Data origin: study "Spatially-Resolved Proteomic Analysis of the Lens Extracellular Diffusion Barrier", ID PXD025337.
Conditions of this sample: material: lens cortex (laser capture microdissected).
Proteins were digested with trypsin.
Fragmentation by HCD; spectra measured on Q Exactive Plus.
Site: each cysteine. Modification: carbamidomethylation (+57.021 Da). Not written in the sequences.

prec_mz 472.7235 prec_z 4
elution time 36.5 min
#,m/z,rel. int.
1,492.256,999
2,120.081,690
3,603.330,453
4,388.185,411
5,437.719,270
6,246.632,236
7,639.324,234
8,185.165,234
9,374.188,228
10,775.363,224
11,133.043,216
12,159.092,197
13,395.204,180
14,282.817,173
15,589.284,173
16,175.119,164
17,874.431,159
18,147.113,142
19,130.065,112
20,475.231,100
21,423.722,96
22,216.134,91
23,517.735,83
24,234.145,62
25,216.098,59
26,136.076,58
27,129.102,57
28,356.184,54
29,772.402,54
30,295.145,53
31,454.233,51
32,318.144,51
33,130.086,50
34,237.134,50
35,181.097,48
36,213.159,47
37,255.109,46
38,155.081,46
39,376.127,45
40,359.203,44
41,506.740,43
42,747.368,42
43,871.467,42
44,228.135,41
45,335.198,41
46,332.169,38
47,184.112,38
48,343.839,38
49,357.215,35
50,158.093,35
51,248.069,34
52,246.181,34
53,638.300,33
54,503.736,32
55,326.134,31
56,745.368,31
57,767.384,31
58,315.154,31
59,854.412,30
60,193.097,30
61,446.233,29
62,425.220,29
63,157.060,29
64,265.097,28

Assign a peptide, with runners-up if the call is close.
HVHSGAWVCSQFPGYR (prob. 0.99)

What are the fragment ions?
175.119 is y1 +R | 395.204 is y3 +GY | 492.256 is y4 +P | 246.632 is y4^2+ | 639.324 is y5 +F | 767.384 is y6 +Q | 854.412 is y7 +S | 237.134 is b2 +HV | 589.284 is b6 | 295.145 is b6^2+ | 775.363 is b7 +W | 388.185 is b7^2+ | 874.431 is b8 +V | 437.719 is b8^2+ | 517.735 is b9^2+ +C | 158.093 is y1-NH3 | 475.231 is y4-NH3 | 356.184 is b3-H2O | 747.368 is a7 | 155.081 is internal-PG | 216.098 is internal-SQ | 248.069 is internal-CS | 318.144 is internal-PGY | 376.127 is internal-CSQ | 120.081 is Imm-F | 133.043 is Imm-C(cam) | 136.076 is Imm-Y | 159.092 is Imm-W